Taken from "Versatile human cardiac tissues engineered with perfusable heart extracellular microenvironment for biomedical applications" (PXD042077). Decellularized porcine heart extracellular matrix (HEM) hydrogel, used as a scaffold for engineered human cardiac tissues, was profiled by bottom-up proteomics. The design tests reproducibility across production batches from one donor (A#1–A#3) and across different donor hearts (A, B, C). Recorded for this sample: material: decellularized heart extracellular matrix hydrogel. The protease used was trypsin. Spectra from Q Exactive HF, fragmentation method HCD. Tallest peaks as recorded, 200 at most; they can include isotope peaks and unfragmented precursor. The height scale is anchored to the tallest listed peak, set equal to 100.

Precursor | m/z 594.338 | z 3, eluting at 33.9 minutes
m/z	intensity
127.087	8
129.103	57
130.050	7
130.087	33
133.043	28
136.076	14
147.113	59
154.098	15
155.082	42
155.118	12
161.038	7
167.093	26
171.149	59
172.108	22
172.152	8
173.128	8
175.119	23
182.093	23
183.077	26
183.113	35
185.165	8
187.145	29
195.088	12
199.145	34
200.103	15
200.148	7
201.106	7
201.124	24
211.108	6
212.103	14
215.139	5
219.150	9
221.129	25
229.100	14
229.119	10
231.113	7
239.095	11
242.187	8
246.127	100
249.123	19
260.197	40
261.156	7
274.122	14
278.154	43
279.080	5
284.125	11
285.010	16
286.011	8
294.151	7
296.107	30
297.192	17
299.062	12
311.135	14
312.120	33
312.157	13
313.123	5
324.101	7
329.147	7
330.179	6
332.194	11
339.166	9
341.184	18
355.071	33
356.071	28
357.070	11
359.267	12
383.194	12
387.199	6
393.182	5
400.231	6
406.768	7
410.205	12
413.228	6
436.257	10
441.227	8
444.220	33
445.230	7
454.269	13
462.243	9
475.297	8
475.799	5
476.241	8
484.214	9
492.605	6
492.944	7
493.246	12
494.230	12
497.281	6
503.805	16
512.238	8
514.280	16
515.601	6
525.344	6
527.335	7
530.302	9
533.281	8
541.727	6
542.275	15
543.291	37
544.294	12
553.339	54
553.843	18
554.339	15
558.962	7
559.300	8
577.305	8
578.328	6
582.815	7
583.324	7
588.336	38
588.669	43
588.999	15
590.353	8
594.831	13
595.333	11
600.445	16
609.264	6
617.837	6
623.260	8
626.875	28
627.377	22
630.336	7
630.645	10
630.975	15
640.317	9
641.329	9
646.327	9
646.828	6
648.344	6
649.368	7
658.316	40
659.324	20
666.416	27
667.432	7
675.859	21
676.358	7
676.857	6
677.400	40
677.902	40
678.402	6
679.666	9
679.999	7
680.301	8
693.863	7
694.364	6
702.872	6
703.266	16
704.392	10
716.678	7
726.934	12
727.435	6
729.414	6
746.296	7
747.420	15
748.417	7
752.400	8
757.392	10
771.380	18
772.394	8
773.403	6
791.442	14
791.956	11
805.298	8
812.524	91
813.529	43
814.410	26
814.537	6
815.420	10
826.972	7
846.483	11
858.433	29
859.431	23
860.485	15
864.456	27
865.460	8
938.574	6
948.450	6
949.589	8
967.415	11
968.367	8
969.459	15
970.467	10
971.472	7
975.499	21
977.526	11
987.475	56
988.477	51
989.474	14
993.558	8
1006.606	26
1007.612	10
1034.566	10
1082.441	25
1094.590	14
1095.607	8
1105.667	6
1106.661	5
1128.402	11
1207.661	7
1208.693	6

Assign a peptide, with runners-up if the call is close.
QAEVTFVGHPDKLVIK 99%

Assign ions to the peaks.
y1 = 147.113, y2 = 260.197, y3 = 359.267, y5 = 600.445, y7 = 812.524, y7^2 = 406.768, y8 = 949.589, y8^2 = 475.297, y9 = 1006.606, y9^2 = 503.805, y10 = 1105.667, y10^2 = 553.339, y11^2 = 626.875, y12^2 = 677.400, y13^2 = 726.934, y15^2 = 826.972, b2 = 200.103, b3 = 329.147, y1-H2O = 129.103, y1-NH3 = 130.087, y2-H2O = 242.187, b2-H2O = 182.093, b2-NH3 = 183.077, b3-H2O = 311.135, b3-NH3 = 312.120, b4-H2O = 410.205, b5-NH3 = 512.238, b6-H2O = 658.316, b7-H2O = 757.392, b8-H2O = 814.410, b9-H2O^2 = 476.241, b12-H2O^2 = 646.327, b13-H2O^2 = 702.872, b14-H2O^2 = 752.400, a2 = 172.108, p-H2O^3 = 588.336, PDK internal = 341.184, FVGH internal = 441.227, PDKL internal = 454.269, PDKLVI internal = 666.416, b3-NH3+i = 313.123, y8^2+i = 475.799, y10^2+i = 553.843, y10^2+2i = 554.339, p-H2O^3+i = 588.669, p-H2O^3+2i = 588.999, y11^2+i = 627.377, b12-H2O^2+i = 646.828, b6-H2O+i = 659.324, y12^2+i = 677.902, y12^2+2i = 678.402, y13^2+i = 727.435, y7+i = 813.529, y7+2i = 814.537, b8-H2O+i = 815.420, y9+i = 1007.612, y10+i = 1106.661
Likely also present: VVESLDVGPDR, 2+, precursor 593.31. Ions: y1 = 175.119, b2 = 199.145, y3 = 387.199, y4 = 444.220, y5 = 543.291, y8 = 858.433, y9 = 987.475